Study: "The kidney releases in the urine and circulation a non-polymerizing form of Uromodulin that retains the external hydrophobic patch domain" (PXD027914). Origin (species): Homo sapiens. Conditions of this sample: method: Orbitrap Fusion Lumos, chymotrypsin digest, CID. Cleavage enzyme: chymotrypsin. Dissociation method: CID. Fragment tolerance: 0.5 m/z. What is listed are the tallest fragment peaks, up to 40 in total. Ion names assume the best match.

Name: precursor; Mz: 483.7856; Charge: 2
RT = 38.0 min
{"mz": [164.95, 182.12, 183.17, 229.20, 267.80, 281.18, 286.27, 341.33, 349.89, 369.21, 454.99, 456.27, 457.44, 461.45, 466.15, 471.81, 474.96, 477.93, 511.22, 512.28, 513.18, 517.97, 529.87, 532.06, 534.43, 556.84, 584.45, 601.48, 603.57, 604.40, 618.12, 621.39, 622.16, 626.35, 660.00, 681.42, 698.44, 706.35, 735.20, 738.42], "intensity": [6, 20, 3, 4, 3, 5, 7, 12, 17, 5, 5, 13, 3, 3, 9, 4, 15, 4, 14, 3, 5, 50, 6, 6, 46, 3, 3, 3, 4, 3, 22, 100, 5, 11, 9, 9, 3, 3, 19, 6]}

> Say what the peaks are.
- 229.20: y2
- 286.27: y3
- 511.22: y5
- 626.35: y6
- 341.33: b3
- 456.27: b4
- 681.42: b6
- 738.42: b7
- 474.96: parent-H2O++
- 457.44: b4 iso1
- 512.28: y5 iso1

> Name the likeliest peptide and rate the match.
KLVDPQGPL
Probability: 99%

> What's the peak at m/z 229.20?
You are looking at y2 at m/z 229.20, which corresponds to the last 2 residues (PL), charge 1+.

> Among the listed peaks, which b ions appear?
b3, b4, b6 and b7.

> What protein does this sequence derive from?
IgGFc-binding protein (FCGBP, Q9Y6R7), residues 1476 to 1484.